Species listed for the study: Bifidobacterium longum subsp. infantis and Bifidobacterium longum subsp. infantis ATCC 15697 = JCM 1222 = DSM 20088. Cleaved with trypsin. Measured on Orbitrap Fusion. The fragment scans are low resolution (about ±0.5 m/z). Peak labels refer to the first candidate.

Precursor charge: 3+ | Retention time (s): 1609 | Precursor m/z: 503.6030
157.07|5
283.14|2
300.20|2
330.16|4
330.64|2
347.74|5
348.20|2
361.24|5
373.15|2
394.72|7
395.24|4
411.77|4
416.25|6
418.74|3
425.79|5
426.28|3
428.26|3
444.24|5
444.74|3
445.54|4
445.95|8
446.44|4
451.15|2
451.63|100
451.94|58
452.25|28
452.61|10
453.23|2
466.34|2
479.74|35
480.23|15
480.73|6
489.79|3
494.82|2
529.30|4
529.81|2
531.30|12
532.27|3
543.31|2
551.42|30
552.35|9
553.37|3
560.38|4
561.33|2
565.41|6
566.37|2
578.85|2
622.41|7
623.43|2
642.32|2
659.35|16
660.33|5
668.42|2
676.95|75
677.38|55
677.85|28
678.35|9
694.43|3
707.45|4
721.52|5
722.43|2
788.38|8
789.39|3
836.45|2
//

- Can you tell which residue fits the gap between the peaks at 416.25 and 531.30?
  The difference is 115.05, which corresponds to aspartate (D), residue mass 115.03.

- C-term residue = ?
  Lysine, K.

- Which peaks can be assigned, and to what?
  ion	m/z
y4	416.25
y5	531.30
y6	659.35
y7	788.38
y7^2+	394.72
y8^2+	444.24
y9^2+	479.74
y10^2+	529.30
y13^2+	676.95
b2	157.07
b5	452.25
b6	551.42
b7	622.41
b8	721.52
b8^2+	361.24
b9^2+	425.79
b10^2+	489.79
y5 M+1	532.27
b6 M+1	552.35
b7 M+1	623.43
y6 M+1	660.33
b8 M+1	722.43
y7 M+1	789.39

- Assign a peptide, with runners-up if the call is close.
  GVPVVVAVEQDPDGK, probability 99%

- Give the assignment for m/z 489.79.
  The peak at m/z 489.79 belongs to b10^2+, i.e. the first 10 residues (GVPVVVAVEQ), charge 2+.